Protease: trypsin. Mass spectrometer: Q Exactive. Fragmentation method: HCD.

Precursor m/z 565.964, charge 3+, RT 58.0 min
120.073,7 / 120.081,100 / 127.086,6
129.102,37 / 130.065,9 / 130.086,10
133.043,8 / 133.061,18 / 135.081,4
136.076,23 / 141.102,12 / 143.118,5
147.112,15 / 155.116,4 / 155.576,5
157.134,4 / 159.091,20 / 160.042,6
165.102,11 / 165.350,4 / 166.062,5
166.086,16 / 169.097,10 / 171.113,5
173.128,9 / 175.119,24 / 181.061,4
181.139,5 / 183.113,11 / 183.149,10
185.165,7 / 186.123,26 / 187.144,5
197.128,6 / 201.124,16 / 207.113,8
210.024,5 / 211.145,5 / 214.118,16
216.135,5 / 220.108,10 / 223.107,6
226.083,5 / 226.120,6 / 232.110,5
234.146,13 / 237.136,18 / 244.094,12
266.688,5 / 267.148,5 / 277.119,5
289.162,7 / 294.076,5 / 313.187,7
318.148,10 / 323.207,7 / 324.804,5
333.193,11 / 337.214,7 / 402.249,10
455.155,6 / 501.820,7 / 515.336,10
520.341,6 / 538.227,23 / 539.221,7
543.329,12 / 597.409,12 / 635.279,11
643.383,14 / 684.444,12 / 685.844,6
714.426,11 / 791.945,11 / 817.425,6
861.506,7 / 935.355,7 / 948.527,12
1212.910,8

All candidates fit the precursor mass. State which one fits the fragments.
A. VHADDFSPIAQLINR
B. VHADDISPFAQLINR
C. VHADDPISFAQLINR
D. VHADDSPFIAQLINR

C

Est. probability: 0.99
Peak assignments: Imm-F 120.081, y1 175.119, b5 538.227, b2 237.136, y5 643.383, y8 948.527, y6 714.426, b6 635.279, y3 402.249, y4 515.336, b6^2 318.148, y7 861.506, y2 289.162, internal AQL 313.187